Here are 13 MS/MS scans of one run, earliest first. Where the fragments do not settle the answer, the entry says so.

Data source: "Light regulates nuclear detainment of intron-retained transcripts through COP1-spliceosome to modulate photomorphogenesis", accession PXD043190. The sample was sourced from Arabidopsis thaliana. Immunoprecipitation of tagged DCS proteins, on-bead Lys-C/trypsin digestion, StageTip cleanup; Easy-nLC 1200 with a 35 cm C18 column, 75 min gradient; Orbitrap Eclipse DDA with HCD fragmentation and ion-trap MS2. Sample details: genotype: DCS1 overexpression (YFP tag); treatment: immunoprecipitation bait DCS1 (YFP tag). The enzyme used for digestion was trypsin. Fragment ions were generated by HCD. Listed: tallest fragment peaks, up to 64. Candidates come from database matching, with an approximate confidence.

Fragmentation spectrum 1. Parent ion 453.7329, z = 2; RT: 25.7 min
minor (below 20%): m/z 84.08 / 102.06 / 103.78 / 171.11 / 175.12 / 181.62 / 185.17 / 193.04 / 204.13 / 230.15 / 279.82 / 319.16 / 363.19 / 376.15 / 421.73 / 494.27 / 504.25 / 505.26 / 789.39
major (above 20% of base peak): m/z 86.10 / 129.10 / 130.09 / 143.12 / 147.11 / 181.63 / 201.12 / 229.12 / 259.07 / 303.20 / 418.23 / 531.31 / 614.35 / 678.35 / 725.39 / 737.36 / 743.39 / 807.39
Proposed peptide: VEM[+15.9949]LDGVK
Match confidence: 99%
Mods: oxidation on M3; Stretches of unproven order: G6-V7
Assignments: 84.08 = imm. K-NH3, 86.10 = imm. L/I, 102.06 = imm. E, 129.10 = y_1-H2O, 130.09 = y_1-NH3, 147.11 = y_1, 201.12 = a_2, 229.12 = b_2, 303.20 = y_3, 376.15 = b_3, 418.23 = y_4, 531.31 = y_5, 614.35 = y_6-CH4SO, 678.35 = y_6, 743.39 = y_7-CH4SO, 789.39 = y_7-H2O, 807.39 = y_7

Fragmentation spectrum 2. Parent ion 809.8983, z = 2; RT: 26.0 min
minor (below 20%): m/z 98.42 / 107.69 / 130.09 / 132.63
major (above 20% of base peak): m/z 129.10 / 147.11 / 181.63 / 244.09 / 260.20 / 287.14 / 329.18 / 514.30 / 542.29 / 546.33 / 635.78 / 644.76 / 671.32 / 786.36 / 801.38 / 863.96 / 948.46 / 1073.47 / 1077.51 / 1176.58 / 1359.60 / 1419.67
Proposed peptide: KAENVEDTADQSAIK
Match confidence: 99%
Mods: none; Stretches of unproven order: K1-A2, T8-D10, Q11-A13
Assignments: 129.10 = y_1-H2O, 130.09 = y_1-NH3, 147.11 = y_1, 244.09 = EN internal, 260.20 = y_2, 287.14 = QSA internal, 329.18 = b_3, 514.30 = a_5, 542.29 = b_5, 546.33 = y_5, 635.78 = b_12-H2O(2+), 786.36 = b_7, 801.38 = parent-NH3(2+), 948.46 = y_9, 1073.47 = b_10, 1077.51 = y_10, 1176.58 = y_11, 1359.60 = b_13, 1419.67 = y_13

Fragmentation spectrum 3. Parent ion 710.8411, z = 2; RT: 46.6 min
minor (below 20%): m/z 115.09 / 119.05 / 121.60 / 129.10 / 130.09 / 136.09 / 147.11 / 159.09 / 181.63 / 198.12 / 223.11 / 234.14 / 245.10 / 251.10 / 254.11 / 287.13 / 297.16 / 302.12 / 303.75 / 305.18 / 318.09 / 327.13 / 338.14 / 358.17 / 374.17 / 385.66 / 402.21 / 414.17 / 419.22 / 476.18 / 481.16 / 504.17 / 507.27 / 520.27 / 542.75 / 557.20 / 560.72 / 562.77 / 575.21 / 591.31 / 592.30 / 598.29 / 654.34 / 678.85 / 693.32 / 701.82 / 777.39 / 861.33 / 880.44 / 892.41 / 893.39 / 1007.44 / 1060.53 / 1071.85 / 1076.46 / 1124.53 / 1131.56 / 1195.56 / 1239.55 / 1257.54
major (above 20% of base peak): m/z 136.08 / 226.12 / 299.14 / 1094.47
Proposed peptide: PQAPM[+15.9949]PEFSSSVK
Match confidence: 99%
Mods: oxidation on M5; Stretches of unproven order: P1-Q2, P4-M5, P6-E7, S9-V12
Assignments: 129.10 = y_1-H2O, 130.09 = y_1-NH3, 147.11 = y_1, 198.12 = a_2, 226.12 = b_2, 297.16 = b_3, 507.27 = y_5, 562.77 = y_10(2+), 598.29 = y_11(2+), 654.34 = y_6, 880.44 = y_8, 1060.53 = y_10-CH4SO, 1124.53 = y_10, 1131.56 = y_11-CH4SO, 1195.56 = y_11, 1257.54 = b_12-NH3
Likely also present: YYSDDWATNASK (2+, m/z 710.80): 234.14 = y_2, 305.18 = y_3, 327.13 = b_2, 414.17 = b_3, 419.22 = y_4, 520.27 = y_5, 591.31 = y_6, 777.39 = y_7, 892.41 = y_8, 1007.44 = y_9, 1094.47 = y_10

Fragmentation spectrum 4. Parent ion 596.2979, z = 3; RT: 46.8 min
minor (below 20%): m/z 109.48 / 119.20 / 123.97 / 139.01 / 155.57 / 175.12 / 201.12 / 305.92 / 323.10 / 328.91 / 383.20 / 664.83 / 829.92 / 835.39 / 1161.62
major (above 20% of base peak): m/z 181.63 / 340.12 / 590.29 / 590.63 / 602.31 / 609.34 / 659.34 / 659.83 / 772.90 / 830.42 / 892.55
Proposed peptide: QNNLNPERPDSAYLR
Match confidence: 90%
Mods: none; Stretches of unproven order: N3-L4, P6-D10, S11-L14
Assignments: 175.12 = y_1, 340.12 = b_3-NH3, 383.20 = PER internal, 590.29 = parent-H2O(3+), 590.63 = parent-NH3(3+), 602.31 = y_10(2+), 609.34 = y_5, 659.34 = y_11(2+), 772.90 = y_13(2+), 829.92 = y_14(2+), 830.42 = y_14(2+) 13C

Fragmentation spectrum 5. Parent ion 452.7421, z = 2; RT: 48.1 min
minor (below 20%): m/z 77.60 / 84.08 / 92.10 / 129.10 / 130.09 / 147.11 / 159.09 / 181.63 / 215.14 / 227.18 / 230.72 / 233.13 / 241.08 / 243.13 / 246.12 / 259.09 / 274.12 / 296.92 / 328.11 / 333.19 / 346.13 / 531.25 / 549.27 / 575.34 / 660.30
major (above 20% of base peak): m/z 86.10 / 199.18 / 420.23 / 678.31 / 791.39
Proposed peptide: IIEESWK
Match confidence: 80%
Not ruled out: LLEESWK (prob. 15%)
Leucine and isoleucine cannot be told apart here.
Assignments under the best match: 84.08 = imm. K-NH3, 86.10 = imm. L/I, 129.10 = y_1-H2O, 130.09 = y_1-NH3, 147.11 = y_1, 159.09 = imm. W, 199.18 = a_2, 215.14 = IE-CO internal, 227.18 = b_2, 241.08 = EE-H2O internal, 243.13 = IE internal, 246.12 = SW-CO internal, 259.09 = EE internal, 274.12 = SW internal, 328.11 = EES-H2O internal, 333.19 = y_2, 346.13 = EES internal, 420.23 = y_3, 531.25 = y_4-H2O, 549.27 = y_4, 660.30 = y_5-H2O, 678.31 = y_5, 791.39 = y_6

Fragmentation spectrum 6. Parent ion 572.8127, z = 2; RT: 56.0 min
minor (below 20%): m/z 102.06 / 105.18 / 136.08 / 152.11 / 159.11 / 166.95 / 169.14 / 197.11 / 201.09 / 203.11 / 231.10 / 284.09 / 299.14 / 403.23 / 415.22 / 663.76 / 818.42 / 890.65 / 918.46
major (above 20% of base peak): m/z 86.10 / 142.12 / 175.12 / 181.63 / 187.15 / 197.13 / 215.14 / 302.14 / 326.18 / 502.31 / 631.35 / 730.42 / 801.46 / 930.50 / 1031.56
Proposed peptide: LTEAVEVIDR
Match confidence: 99%
Mods: none; Stretches of unproven order: I8-D9
Assignments: 86.10 = imm. L/I, 102.06 = imm. E, 175.12 = y_1, 187.15 = a_2, 197.13 = b_2-H2O, 201.09 = EA internal, 203.11 = TE-CO internal, 215.14 = b_2, 231.10 = TE internal, 302.14 = TEA internal, 326.18 = b_3-H2O, 403.23 = y_3, 415.22 = b_4, 502.31 = y_4, 631.35 = y_5, 730.42 = y_6, 801.46 = y_7, 930.50 = y_8, 1031.56 = y_9

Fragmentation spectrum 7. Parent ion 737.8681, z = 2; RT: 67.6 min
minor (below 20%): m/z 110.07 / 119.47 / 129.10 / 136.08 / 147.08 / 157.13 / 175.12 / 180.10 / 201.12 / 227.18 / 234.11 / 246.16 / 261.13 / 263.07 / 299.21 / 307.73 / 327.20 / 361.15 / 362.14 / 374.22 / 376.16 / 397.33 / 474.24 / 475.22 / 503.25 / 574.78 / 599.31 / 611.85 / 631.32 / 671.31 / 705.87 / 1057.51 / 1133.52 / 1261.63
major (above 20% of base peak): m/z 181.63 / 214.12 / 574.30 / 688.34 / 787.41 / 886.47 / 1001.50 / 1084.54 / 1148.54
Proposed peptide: GGVIM[+15.9949]DVVNAEQAR
Match confidence: 99%
Mods: oxidation on M5; Stretches of unproven order: G1-V3
Assignments: 175.12 = y_1, 214.12 = b_3, 246.16 = y_2, 261.13 = IM[+15.9949] internal, 263.07 = M[+15.9949]D internal, 299.21 = a_4, 327.20 = b_4, 362.14 = M[+15.9949]DV internal, 374.22 = y_3, 376.16 = IM[+15.9949]D internal, 474.24 = b_5, 503.25 = y_4, 574.30 = y_5, 574.78 = y_10(2+), 631.32 = y_11(2+), 671.31 = y_6-NH3, 688.34 = b_7, 705.87 = parent-CH4SO(2+), 787.41 = b_8, 886.47 = y_8, 1001.50 = y_9, 1084.54 = y_10-CH4SO, 1148.54 = y_10, 1261.63 = y_11

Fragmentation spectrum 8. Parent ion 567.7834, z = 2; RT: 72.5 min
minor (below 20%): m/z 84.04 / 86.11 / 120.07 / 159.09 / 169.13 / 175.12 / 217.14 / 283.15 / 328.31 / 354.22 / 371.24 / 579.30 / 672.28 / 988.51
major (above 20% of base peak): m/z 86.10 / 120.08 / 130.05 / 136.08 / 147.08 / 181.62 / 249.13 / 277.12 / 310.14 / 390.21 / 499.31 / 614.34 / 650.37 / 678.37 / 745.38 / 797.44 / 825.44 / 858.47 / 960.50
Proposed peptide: FELMDGAPVR
Match confidence: 99%
Mods: none; Protein: Vacuolar protein sorting-associated protein 26A (VPS26A, Q9FJD0); Taxon: Arabidopsis thaliana; Stretches of unproven order: F1-E2, G6-A7, P8-V9
Assignments: 84.04 = imm. E-H2O, 86.10 = imm. L/I, 120.08 = imm. F, 175.12 = y_1, 249.13 = a_2, 277.12 = b_2, 354.22 = y_3-NH3, 371.24 = y_3, 390.21 = b_3, 499.31 = y_5, 614.34 = y_6, 745.38 = y_7, 858.47 = y_8

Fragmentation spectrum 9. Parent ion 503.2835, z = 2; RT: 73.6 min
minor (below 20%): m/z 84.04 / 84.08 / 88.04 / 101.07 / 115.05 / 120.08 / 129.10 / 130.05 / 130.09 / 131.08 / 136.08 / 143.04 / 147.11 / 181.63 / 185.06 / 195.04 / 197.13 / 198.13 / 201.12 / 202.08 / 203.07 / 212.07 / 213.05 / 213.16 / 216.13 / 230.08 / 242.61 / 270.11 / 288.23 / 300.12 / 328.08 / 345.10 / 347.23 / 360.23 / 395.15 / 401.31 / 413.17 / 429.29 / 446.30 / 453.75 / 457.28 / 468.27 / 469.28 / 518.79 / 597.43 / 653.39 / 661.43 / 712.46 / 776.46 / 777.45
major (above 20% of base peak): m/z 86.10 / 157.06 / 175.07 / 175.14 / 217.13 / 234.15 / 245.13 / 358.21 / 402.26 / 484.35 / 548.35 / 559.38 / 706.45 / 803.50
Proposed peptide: SDPFLVISK
Match confidence: 99%
Mods: none; Stretches of unproven order: S1-D2
Assignments: 84.08 = imm. K-NH3, 86.10 = imm. L/I, 88.04 = imm. D, 120.08 = imm. F, 129.10 = y_1-H2O, 130.09 = y_1-NH3, 147.11 = y_1, 175.07 = a_2, 185.06 = b_2-H2O, 201.12 = IS internal, 203.07 = b_2, 213.16 = LV internal, 216.13 = y_2-H2O, 217.13 = PF-CO internal, 234.15 = y_2, 245.13 = PF internal, 300.12 = b_3, 347.23 = y_3, 358.21 = PFL internal, 360.23 = FLV internal, 402.26 = y_7(2+), 446.30 = y_4, 457.28 = PFLV internal, 559.38 = y_5, 706.45 = y_6, 803.50 = y_7

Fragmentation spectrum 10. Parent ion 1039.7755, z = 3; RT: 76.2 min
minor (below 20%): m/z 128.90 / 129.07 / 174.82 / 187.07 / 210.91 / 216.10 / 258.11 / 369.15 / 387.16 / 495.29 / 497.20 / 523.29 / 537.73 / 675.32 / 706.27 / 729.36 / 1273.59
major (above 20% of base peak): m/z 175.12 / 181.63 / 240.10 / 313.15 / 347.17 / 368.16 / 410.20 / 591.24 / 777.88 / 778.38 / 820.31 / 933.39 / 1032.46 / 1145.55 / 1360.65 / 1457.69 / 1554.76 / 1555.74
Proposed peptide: EQQEEGNEGFDGENPPSQIVINDEDGDR
Match confidence: 90%
Mods: none; Stretches of unproven order: E1-Q2, Q3-N14, E24-D25, G26-D27
Assignments: 175.12 = y_1, 187.07 = EG internal, 216.10 = SQ internal, 240.10 = b_2-H2O, 258.11 = b_2, 313.15 = PSQ internal, 347.17 = y_3, 368.16 = b_3-H2O, 369.15 = b_3-NH3, 410.20 = PPSQ internal, 497.20 = b_4-H2O, 523.29 = PPSQI internal, 591.24 = y_5, 706.27 = y_6, 729.36 = y_13(2+), 777.88 = y_14(2+), 778.38 = y_14(2+) 13C, 820.31 = y_7, 933.39 = y_8, 1032.46 = y_9, 1145.55 = y_10, 1273.59 = y_11, 1360.65 = y_12, 1457.69 = y_13, 1554.76 = y_14

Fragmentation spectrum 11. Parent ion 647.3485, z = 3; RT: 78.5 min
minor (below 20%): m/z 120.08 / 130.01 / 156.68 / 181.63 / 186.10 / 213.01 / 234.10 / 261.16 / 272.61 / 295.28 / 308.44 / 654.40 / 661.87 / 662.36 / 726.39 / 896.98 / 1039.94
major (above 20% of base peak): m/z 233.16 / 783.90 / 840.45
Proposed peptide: FLIDENNLGNRPIPTAR
Match confidence: 90%
Mods: none; Stretches of unproven order: N6-R11, P12-R17
Assignments: 120.08 = imm. F, 233.16 = a_2, 261.16 = b_2, 654.40 = y_6, 661.87 = y_12(2+), 726.39 = y_13(2+), 783.90 = y_14(2+), 840.45 = y_15(2+), 896.98 = y_16(2+)

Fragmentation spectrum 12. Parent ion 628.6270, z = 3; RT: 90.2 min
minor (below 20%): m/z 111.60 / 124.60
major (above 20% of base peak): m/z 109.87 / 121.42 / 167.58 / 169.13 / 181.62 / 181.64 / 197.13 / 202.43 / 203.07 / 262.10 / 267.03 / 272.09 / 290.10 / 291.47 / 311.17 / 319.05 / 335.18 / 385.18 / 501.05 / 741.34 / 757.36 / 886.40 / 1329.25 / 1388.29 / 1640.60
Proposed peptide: SDSLPVNDGLESSFTGMK
Match confidence: 90%
Mods: none; Stretches of unproven order: S1-D2, L4-L10, S12-T15, G16-K18
Assignments: 169.13 = PV-CO internal, 197.13 = PV internal, 203.07 = b_2, 262.10 = a_3, 272.09 = b_3-H2O, 290.10 = b_3, 335.18 = y_3, 757.36 = y_7, 886.40 = y_8

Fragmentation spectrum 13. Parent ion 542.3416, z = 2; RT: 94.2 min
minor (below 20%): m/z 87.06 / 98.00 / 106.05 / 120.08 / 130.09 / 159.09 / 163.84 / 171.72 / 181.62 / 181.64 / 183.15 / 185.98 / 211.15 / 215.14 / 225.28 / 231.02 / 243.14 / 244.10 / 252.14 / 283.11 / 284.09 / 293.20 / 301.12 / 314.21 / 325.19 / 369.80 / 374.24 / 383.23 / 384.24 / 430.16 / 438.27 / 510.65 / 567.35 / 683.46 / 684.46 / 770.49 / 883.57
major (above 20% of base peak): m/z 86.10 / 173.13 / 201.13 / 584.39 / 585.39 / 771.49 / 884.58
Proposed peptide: SLLSVPINLK
Match confidence: 99%
Mods: none; Stretches of unproven order: S1-L2, P6-I7, N8-K10
Assignments: 86.10 = imm. L/I, 87.06 = imm. N, 130.09 = y_1-NH3, 173.13 = a_2, 183.15 = PI-CO internal, 201.13 = b_2, 211.15 = PI internal, 314.21 = b_3, 325.19 = PIN internal, 374.24 = y_3, 383.23 = b_4-H2O, 438.27 = PINL internal, 584.39 = y_5, 683.46 = y_6, 770.49 = y_7, 883.57 = y_8